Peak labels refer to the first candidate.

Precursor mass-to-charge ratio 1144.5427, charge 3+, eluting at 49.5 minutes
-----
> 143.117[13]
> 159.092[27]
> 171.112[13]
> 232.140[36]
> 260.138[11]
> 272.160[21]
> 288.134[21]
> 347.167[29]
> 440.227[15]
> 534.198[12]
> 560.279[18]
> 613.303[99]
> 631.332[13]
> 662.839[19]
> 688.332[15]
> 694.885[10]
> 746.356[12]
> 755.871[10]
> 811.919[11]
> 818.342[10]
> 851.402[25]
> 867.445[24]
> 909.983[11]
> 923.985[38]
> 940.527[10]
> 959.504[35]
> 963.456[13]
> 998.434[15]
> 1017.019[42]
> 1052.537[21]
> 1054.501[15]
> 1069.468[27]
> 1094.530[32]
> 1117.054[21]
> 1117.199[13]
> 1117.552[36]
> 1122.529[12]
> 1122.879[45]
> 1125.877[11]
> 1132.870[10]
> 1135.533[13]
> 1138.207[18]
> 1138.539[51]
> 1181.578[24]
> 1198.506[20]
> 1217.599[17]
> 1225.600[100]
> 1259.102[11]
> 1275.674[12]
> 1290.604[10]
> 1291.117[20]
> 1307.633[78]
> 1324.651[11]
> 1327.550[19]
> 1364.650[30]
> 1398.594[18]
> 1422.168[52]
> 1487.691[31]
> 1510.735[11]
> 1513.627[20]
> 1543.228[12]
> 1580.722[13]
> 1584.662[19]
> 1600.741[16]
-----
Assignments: 143.117 a2, 159.092 imm W, 171.112 b2, 260.138 internal TW-CO, 272.160 b3, 288.134 internal TW, 440.227 b4-H2O, 534.198 internal TWMD, 613.303 y11²⁺, 631.332 y5, 662.839 y12²⁺, 746.356 y6, 755.871 y13²⁺, 818.342 b7, 963.456 y17²⁺, 998.434 b9-H2O, 1054.501 y9-NH3, 1094.530 y19²⁺, 1135.533 y20-NH3²⁺, 1138.539 precursor-H2O³⁺, 1225.600 y11, 1259.102 y22²⁺, 1307.633 y23²⁺, 1324.651 y12, 1364.650 y24²⁺, 1422.168 y25²⁺, 1487.691 y26²⁺, 1510.735 y13, 1580.722 y27²⁺
Proposed peptides:
  AVTWMDNPTEVYVNDSVWVPGPIDDRC(cam)PAK	90%
Formula: C152H227N39O48S2 | Error: +2.9 ppm | Intensity explained: 52% | Bond coverage: 14 of 29 | Order not shown by the fragments: A1-V2, T9-V11, Y12-V13, N14-V17, P20-D24, R26-K30

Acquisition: Sample conditions: run type: standard. The method of fragmentation was HCD. Source: synthetic peptides.